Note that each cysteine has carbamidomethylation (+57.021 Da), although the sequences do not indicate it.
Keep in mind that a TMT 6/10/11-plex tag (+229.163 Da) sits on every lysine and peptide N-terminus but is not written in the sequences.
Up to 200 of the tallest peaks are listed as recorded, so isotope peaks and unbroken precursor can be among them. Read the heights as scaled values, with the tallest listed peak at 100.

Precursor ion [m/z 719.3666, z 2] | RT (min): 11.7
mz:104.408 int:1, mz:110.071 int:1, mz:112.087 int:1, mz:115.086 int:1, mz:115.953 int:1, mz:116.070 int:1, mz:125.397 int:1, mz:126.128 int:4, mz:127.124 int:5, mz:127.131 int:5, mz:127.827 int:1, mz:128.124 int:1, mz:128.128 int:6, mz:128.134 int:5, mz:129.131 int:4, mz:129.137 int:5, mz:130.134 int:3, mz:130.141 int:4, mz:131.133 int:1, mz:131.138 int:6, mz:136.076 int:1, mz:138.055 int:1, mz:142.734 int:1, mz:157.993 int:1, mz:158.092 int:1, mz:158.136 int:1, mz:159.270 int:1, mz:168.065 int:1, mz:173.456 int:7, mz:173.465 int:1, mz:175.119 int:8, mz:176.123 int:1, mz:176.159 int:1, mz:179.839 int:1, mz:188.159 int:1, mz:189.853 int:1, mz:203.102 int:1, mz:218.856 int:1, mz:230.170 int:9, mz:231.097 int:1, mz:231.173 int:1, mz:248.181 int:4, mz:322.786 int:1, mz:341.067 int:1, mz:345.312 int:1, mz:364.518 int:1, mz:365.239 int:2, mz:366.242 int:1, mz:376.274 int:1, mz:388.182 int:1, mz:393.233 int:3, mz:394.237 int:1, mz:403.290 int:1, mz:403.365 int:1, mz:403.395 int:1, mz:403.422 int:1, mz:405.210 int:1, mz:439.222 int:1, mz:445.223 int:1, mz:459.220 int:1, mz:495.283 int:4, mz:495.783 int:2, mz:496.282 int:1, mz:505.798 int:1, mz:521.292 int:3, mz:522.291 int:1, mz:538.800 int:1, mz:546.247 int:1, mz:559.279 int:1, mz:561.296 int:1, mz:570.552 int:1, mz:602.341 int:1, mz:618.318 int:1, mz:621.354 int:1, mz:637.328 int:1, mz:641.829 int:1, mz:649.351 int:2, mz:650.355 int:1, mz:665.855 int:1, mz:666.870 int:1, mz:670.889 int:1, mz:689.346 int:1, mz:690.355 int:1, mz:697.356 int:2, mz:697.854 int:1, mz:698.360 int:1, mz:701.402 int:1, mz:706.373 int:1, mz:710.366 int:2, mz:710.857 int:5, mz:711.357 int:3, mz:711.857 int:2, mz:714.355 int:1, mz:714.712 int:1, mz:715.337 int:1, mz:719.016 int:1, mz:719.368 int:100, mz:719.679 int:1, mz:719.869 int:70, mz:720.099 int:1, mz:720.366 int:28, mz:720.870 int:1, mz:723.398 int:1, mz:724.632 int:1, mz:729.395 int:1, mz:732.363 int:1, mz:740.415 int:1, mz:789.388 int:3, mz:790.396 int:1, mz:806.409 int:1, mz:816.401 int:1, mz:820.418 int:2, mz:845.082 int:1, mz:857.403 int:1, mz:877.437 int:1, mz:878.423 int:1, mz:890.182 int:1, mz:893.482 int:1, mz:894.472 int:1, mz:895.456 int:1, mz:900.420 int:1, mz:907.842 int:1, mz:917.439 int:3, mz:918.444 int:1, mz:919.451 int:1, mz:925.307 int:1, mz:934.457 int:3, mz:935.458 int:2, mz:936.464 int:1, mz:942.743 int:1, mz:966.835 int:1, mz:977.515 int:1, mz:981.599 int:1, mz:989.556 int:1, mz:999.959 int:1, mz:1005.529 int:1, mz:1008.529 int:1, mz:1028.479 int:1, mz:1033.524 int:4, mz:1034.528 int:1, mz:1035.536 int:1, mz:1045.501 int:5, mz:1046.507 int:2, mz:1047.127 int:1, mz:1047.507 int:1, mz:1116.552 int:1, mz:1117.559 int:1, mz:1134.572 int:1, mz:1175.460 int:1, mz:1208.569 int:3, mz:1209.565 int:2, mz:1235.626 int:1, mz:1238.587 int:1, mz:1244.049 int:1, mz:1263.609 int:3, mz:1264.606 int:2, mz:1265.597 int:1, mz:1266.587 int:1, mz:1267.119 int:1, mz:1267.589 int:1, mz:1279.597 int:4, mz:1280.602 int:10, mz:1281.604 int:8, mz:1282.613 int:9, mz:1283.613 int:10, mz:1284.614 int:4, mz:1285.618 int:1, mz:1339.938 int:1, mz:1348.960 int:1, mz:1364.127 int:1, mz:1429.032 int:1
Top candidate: YQQGNGGVTER
How sure: 99%
Modified residues: only the fixed ones; Chemical formula: C57[13C]4H97N18[15N]O21; Monoisotopic mass: 1436.7211 Da; Matched intensity: 74%; Cleavages seen: 10 of 10; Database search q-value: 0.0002; Measured neutral mass: 1436.719 Da; Stretches of unproven order: none
Peak labels:
mz,ion
719.368,prec++
719.869,prec++ 13C
720.366,prec++ 13C2
230.170,whole tag
175.119,y1
128.128,tag reporter
131.138,tag reporter
710.857,prec-NH3++
128.134,tag reporter
129.137,tag reporter
127.124,tag reporter
127.131,tag reporter
1045.501,y10
130.141,tag reporter
129.131,tag reporter
1033.524,b8
126.128,tag reporter
130.134,tag reporter
917.439,y9
393.233,b1
1263.609,b10
711.357,prec-NH3++ 13C
934.457,b7
789.388,y8
521.292,b2
649.351,b3
935.458,b7 13C
1046.507,y10 13C
365.239,a1
820.418,b5
1264.606,b10 13C
711.857,prec-NH3++ 13C2
710.366,prec-H2O++
1034.528,b8 13C
388.182,y3-NH3
918.444,y9 13C
1005.529,a8
1028.479,y10-NH3
720.870,prec++ 13C3
877.437,b6
1047.507,y10 13C2
1235.626,a10
1116.552,b9-H2O
706.373,b4
158.092,y1-NH3
112.087,imm R-NH3
1134.572,b9
715.337,y7-NH3
900.420,y9-NH3
650.355,b3 13C
790.396,y8 13C
394.237,b1 13C
459.220,y9++
919.451,y9 13C2
366.242,a1 13C
1035.536,b8 13C2
732.363,y7
231.173,whole tag 13C
522.291,b2 13C
561.296,y5
621.354,a3
689.346,b4-NH3
618.318,y6
936.464,b7 13C2
714.355,y7-H2O
405.210,y3
1117.559,b9-H2O 13C
176.123,y1 13C
136.076,imm Y
128.124,tag reporter
131.133,tag reporter

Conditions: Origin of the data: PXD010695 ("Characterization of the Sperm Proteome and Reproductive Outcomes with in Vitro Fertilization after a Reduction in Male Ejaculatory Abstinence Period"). Taxon: Homo sapiens. Experimental condition: material: sperm from semen; clinical group: normal. Cleaved with trypsin. Instrument = Orbitrap Fusion; fragmentation = HCD.